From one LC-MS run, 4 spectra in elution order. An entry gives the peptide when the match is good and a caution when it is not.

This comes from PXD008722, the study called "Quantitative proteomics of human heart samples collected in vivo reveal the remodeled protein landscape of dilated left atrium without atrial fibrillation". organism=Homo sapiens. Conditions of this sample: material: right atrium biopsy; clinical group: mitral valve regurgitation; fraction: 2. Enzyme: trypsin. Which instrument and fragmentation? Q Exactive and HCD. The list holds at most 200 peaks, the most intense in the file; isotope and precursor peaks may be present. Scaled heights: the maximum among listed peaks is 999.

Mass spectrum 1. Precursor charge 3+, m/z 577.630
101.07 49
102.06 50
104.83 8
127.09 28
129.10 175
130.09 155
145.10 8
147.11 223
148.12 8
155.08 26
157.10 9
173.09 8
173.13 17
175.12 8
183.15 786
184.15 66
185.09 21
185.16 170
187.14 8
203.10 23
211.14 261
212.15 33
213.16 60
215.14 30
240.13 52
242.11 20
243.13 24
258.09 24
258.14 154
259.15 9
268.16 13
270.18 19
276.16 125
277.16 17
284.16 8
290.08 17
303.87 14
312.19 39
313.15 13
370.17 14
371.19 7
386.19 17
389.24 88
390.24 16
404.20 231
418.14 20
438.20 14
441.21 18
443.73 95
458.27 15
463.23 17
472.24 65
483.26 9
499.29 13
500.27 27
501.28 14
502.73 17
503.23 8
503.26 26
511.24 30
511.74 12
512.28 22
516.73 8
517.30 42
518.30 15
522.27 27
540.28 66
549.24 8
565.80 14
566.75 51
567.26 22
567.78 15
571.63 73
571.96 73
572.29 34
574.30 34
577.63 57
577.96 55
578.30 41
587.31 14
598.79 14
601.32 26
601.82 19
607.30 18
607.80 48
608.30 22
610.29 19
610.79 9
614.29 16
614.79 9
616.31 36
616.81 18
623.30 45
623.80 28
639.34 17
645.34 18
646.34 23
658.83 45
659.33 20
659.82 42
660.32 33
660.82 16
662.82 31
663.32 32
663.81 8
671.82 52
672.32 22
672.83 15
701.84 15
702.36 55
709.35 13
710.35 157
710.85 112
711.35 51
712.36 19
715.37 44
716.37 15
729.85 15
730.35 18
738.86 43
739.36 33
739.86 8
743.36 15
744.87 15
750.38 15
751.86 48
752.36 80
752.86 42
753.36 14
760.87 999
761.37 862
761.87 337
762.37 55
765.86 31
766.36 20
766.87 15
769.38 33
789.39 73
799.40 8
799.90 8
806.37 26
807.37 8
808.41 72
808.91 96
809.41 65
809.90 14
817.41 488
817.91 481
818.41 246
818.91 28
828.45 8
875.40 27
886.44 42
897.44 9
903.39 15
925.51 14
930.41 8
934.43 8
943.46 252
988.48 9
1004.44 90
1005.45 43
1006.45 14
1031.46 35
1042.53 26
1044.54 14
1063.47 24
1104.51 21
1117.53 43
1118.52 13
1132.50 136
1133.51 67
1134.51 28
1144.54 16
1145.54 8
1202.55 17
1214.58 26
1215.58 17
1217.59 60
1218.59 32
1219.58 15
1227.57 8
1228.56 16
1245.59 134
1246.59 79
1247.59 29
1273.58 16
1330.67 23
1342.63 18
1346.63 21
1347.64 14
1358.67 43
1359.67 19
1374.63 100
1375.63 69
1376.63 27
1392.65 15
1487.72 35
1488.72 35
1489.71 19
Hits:
  PLTTVREQC[+57.0215]EQLEK (confident, 99%)
PTMs: carbamidomethylation on C9
Observed mass: 1729.868 Da
Order taken from the database: none
Ion assignments: 101.07 = imm. Q, 102.06 = imm. E, 129.10 = y1-H2O, 130.09 = y1-NH3, 147.11 = y1, 148.12 = y1 M+1, 183.15 = a2, 184.15 = a2 M+1, 185.09 = internal-TT-H2O, 187.14 = internal-LT-CO, 203.10 = internal-TT, 211.14 = b2, 212.15 = b2 M+1, 215.14 = internal-LT, 243.13 = internal-LE, 258.14 = y2-H2O, 259.15 = y2-H2O M+1, 276.16 = y2, 277.16 = y2 M+1, 290.08 = internal-C[+57.0215]E, 312.19 = b3, 371.19 = internal-EQL, 389.24 = y3, 390.24 = y3 M+1, 418.14 = internal-EQC[+57.0215], 458.27 = internal-TTVR, 499.29 = y4-H2O, 500.27 = y4-NH3, 501.28 = y4-NH3 M+1, 517.30 = y4, 518.30 = y4 M+1, 571.63 = precursor-H2O 3+, 571.96 = precursor-H2O 3+ M+1, 572.29 = precursor-H2O 3+ M+2, 577.63 = precursor 3+, 577.96 = precursor 3+ M+1, 578.30 = precursor 3+ M+2, 598.79 = b10-H2O 2+, 607.80 = b10 2+, 608.30 = b10 2+ M+1, 610.29 = y9 2+, 610.79 = y9 2+ M+1, 646.34 = y5, 659.82 = y10 2+, 660.32 = y10 2+ M+1, 660.82 = y10 2+ M+2, 662.82 = b11-H2O 2+, 663.32 = b11-NH3 2+, 663.81 = b11-NH3 2+ M+1, 671.82 = b11 2+, 672.32 = b11 2+ M+1, 672.83 = b11 2+ M+2, 701.84 = y11-NH3 2+, 710.35 = y11 2+, 710.85 = y11 2+ M+1, 711.35 = y11 2+ M+2, 751.86 = y12-H2O 2+, 752.36 = y12-NH3 2+, 752.86 = y12-NH3 2+ M+1, 753.36 = y12-NH3 2+ M+2, 760.87 = y12 2+, 761.37 = y12 2+ M+1, 761.87 = y12 2+ M+2, 762.37 = y12 2+ M+3, 806.37 = y6, 807.37 = y6 M+1, 808.41 = y13-H2O 2+, 808.91 = y13-NH3 2+, 809.41 = y13-NH3 2+ M+1, 809.90 = y13-NH3 2+ M+2, 817.41 = y13 2+, 817.91 = y13 2+ M+1, 818.41 = y13 2+ M+2, 818.91 = y13 2+ M+3, 925.51 = b8, 934.43 = y7, 1063.47 = y8, 1202.55 = y9-NH3, 1214.58 = b10, 1215.58 = b10 M+1, 1342.63 = b11

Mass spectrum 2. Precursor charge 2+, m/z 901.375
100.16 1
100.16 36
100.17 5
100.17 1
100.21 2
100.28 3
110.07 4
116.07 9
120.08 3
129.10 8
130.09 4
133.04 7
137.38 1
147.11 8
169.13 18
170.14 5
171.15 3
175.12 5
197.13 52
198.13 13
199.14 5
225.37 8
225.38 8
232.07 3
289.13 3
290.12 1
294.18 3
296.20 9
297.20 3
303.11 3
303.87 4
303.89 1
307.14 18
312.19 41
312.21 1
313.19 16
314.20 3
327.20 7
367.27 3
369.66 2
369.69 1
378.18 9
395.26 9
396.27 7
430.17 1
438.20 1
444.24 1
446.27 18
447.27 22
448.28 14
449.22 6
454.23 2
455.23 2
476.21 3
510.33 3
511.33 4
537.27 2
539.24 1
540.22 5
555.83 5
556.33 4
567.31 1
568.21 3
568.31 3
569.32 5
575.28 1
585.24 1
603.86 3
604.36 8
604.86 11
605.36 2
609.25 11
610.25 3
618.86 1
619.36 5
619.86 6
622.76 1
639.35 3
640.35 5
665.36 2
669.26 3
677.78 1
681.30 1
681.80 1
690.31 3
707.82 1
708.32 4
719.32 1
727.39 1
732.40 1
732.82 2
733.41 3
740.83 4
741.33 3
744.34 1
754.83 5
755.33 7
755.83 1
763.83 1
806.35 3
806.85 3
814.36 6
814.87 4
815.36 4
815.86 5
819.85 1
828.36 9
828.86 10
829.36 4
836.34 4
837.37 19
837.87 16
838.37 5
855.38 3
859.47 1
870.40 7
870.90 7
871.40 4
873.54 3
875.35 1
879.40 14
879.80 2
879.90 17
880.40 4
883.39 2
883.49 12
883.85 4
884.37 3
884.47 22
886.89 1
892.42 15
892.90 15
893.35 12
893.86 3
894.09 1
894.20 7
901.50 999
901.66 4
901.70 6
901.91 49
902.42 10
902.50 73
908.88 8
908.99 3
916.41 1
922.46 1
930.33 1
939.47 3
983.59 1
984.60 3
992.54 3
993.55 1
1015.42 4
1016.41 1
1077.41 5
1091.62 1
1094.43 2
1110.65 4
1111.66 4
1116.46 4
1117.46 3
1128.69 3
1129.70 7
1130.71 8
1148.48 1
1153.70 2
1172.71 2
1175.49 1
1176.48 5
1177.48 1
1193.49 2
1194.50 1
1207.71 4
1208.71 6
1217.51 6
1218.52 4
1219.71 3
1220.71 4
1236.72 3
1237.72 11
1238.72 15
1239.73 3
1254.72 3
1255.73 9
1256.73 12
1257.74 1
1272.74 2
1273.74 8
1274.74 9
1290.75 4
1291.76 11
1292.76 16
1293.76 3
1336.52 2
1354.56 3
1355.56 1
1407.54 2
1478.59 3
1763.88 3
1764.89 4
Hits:
  QTW[+31.9898]HTTC[+57.0215]FVC[+57.0215]AAC[+57.0215]K (possible, 40%)
Observed mass: 1800.735 Da
Ion assignments: 110.07 = imm. H, 120.08 = imm. F, 129.10 = y1-H2O, 130.09 = y1-NH3, 133.04 = imm. C(cam), 147.11 = y1, 289.13 = y2-H2O, 290.12 = y2-NH3, 307.14 = y2, 378.18 = y3, 430.17 = b3-H2O, 449.22 = y4, 568.21 = b4-NH3, 585.24 = b4, 609.25 = y5, 610.25 = y5 M+1, 669.26 = b5-NH3, 677.78 = y11 2+, 708.32 = y6, 855.38 = y7, 930.33 = b7-NH3, 1015.42 = y8, 1077.41 = b8-NH3, 1094.43 = b8, 1116.46 = y9, 1117.46 = y9 M+1, 1175.49 = b9-H2O, 1176.48 = b9-NH3, 1177.48 = b9-NH3 M+1, 1193.49 = b9, 1194.50 = b9 M+1, 1217.51 = y10, 1218.52 = y10 M+1, 1336.52 = b10-NH3, 1354.56 = y11, 1355.56 = y11 M+1, 1407.54 = b11-NH3

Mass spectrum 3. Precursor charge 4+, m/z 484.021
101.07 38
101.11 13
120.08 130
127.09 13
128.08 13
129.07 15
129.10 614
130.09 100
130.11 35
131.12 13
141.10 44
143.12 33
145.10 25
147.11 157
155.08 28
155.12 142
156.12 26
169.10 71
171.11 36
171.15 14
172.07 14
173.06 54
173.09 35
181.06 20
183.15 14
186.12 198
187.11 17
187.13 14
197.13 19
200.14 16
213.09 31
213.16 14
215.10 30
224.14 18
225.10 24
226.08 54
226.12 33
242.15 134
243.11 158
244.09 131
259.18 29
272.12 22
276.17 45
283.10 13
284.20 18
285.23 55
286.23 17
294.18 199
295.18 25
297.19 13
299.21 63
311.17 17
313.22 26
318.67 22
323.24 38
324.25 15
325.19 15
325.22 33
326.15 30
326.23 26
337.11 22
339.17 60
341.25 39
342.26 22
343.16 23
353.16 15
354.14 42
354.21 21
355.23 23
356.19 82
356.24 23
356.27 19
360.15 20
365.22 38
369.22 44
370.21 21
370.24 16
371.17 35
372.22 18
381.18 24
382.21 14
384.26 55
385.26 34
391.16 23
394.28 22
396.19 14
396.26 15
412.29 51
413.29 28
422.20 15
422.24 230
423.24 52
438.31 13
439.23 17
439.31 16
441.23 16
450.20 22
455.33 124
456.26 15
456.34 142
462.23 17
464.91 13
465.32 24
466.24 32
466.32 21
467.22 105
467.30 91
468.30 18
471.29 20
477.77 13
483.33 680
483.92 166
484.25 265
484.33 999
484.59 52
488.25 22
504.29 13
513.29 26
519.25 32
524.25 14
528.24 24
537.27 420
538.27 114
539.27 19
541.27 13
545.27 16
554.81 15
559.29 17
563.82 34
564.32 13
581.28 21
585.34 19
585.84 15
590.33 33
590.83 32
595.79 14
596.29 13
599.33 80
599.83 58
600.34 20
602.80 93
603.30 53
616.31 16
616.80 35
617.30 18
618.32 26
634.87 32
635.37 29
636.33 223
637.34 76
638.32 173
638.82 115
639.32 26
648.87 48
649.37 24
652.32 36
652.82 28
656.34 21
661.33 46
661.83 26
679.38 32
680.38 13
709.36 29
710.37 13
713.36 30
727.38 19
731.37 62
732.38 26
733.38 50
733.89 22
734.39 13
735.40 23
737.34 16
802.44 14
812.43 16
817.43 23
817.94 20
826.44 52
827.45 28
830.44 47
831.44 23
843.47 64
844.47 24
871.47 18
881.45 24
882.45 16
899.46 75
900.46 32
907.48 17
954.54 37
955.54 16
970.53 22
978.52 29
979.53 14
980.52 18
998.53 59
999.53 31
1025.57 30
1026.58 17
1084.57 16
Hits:
  IGKPAPDFKATAVVDGAFK isolated at M+1 (confident, 99%)
PTMs: none
Species: Homo sapiens
Observed mass: 1932.055 Da (M+1 peak)
Order taken from the database: I1-G2, P6-D7
Ion assignments: 101.11 = imm. K, 120.08 = imm. F, 129.10 = y1-H2O, 130.09 = y1-NH3, 130.11 = y1-H2O M+1, 141.10 = b3-H2O 2+, 143.12 = a2, 147.11 = y1, 171.11 = b2, 244.09 = internal-DGA, 272.12 = internal-VDG, 276.17 = y2-H2O, 294.18 = y2, 295.18 = y2 M+1, 297.19 = internal-KPA, 299.21 = b3, 318.67 = y6 2+, 343.16 = internal-VDGA, 354.21 = internal-GKPA, 360.15 = internal-PDF, 365.22 = y3, 372.22 = internal-KATA, 381.18 = internal-PAPD, 391.16 = internal-DGAF, 396.26 = b4, 422.24 = y4, 423.24 = y4 M+1, 462.23 = internal-DFKA, 467.30 = b5, 468.30 = b5 M+1, 477.77 = b9 2+, 488.25 = internal-PDFK, 513.29 = b10 2+, 519.25 = y5-H2O, 528.24 = internal-PAPDF, 537.27 = y5, 538.27 = y5 M+1, 539.27 = y5 M+2, 554.81 = b11-H2O 2+, 559.29 = internal-PDFKA, 563.82 = b11 2+, 564.32 = b11 2+ M+1, 590.33 = b12-H2O 2+, 590.83 = b12-H2O 2+ M+1, 599.33 = b12 2+, 599.83 = b12 2+ M+1, 600.34 = b12 2+ M+2, 618.32 = y6-H2O, 636.33 = y6, 637.34 = y6 M+1, 648.87 = b13 2+, 649.37 = b13 2+ M+1, 656.34 = internal-PAPDFK, 679.38 = b7, 680.38 = b7 M+1, 733.38 = y14 2+, 733.89 = y14 2+ M+1, 734.39 = y14 2+ M+2, 735.40 = y7, 817.43 = y16 2+, 817.94 = y16 2+ M+1, 826.44 = b8, 827.45 = b8 M+1, 907.48 = y9, 954.54 = b9, 955.54 = b9 M+1, 978.52 = y10, 979.53 = y10 M+1, 1025.57 = b10, 1026.58 = b10 M+1

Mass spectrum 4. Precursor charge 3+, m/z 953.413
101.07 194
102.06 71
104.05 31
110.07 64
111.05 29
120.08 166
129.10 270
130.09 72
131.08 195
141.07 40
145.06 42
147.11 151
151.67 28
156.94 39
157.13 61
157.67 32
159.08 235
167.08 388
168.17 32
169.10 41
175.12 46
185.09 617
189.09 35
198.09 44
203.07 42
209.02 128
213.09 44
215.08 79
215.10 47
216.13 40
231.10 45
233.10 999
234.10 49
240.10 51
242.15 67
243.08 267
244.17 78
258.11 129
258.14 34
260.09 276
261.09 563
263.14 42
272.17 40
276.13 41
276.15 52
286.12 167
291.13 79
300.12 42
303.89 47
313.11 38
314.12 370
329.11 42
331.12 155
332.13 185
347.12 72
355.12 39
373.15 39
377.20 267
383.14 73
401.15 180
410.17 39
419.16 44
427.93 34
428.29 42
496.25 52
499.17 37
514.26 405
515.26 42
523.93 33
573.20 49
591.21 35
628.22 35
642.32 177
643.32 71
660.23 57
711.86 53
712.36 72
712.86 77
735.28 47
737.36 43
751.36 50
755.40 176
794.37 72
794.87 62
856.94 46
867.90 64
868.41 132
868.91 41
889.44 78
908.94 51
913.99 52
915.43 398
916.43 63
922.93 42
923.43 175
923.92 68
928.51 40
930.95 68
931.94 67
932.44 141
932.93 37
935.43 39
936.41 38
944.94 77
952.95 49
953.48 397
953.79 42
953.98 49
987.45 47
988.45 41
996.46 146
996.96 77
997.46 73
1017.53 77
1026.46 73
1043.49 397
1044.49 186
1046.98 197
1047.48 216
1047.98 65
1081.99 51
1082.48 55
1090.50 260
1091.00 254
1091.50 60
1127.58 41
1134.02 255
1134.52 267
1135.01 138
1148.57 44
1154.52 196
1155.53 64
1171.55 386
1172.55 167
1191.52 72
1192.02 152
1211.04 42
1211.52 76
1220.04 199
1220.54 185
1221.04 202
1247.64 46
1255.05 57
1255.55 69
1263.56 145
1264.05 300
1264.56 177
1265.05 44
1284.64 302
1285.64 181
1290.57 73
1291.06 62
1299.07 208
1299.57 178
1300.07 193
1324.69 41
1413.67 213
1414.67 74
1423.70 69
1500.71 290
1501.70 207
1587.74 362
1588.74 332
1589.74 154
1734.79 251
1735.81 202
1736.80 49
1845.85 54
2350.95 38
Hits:
  EMASGDSSTEQFSSELQQC[+57.0215]LQHTEK isolated at M+1 (confident, 99%)
PTMs: carbamidomethylation on C19
Species: Homo sapiens
Observed mass: 2857.217 Da (M+1 peak)
Order taken from the database: E1-M2
Ion assignments: 101.07 = imm. Q, 102.06 = a1, 104.05 = imm. M, 110.07 = imm. H, 120.08 = imm. F, 129.10 = y1-H2O, 130.09 = y1-NH3, 131.08 = internal-AS-CO, 141.07 = internal-AS-H2O, 145.06 = internal-SG, 147.11 = y1, 159.08 = internal-AS, 189.09 = internal-ST, 203.07 = internal-DS, 213.09 = internal-TE-H2O, 231.10 = internal-TE, 233.10 = a2, 234.10 = a2 M+1, 240.10 = internal-EQ-H2O, 242.15 = internal-LQ, 243.08 = b2-H2O, 258.11 = internal-EQ, 258.14 = y2-H2O, 260.09 = internal-SGD, 261.09 = b2, 276.13 = internal-QF, 276.15 = y2, 314.12 = b3-H2O, 331.12 = internal-ASGD, 332.13 = b3, 347.12 = internal-SGDS, 377.20 = y3, 401.15 = b4-H2O, 419.16 = b4, 496.25 = y4-H2O, 514.26 = y4, 515.26 = y4 M+1, 573.20 = b6-H2O, 591.21 = b6, 642.32 = y5, 643.32 = y5 M+1, 660.23 = b7-H2O, 755.40 = y6, 794.37 = y13 2+, 794.87 = y13 2+ M+1, 867.90 = y14 2+, 868.41 = y14 2+ M+1, 868.91 = y14 2+ M+2, 915.43 = y7, 916.43 = y7 M+1, 922.93 = y15-H2O 2+, 923.43 = y15-NH3 2+, 923.92 = y15-NH3 2+ M+1, 931.94 = y15 2+, 932.44 = y15 2+ M+1, 932.93 = y15 2+ M+2, 987.45 = y16-H2O 2+, 996.46 = y16 2+, 996.96 = y16 2+ M+1, 997.46 = y16 2+ M+2, 1026.46 = y8-NH3, 1043.49 = y8, 1044.49 = y8 M+1, 1046.98 = y17 2+, 1047.48 = y17 2+ M+1, 1047.98 = y17 2+ M+2, 1081.99 = y18-NH3 2+, 1082.48 = y18-NH3 2+ M+1, 1090.50 = y18 2+, 1091.00 = y18 2+ M+1, 1091.50 = y18 2+ M+2, 1134.02 = y19 2+, 1134.52 = y19 2+ M+1, 1135.01 = y19 2+ M+2, 1154.52 = y9-NH3, 1155.53 = y9-NH3 M+1, 1171.55 = y9, 1172.55 = y9 M+1, 1191.52 = y20 2+, 1192.02 = y20 2+ M+1, 1211.04 = y21-H2O 2+, 1211.52 = y21-NH3 2+, 1220.04 = y21 2+, 1220.54 = y21 2+ M+1, 1221.04 = y21 2+ M+2, 1255.05 = y22-NH3 2+, 1255.55 = y22-NH3 2+ M+1, 1263.56 = y22 2+, 1264.05 = y22 2+ M+1, 1264.56 = y22 2+ M+2, 1265.05 = y22 2+ M+3, 1284.64 = y10, 1285.64 = y10 M+1, 1290.57 = y23-NH3 2+, 1291.06 = y23-NH3 2+ M+1, 1299.07 = y23 2+, 1299.57 = y23 2+ M+1, 1300.07 = y23 2+ M+2, 1413.67 = y11, 1414.67 = y11 M+1, 1500.71 = y12, 1587.74 = y13, 1588.74 = y13 M+1, 1589.74 = y13 M+2, 1734.79 = y14, 1735.81 = y14 M+1, 1736.80 = y14 M+2, 1845.85 = y15-NH3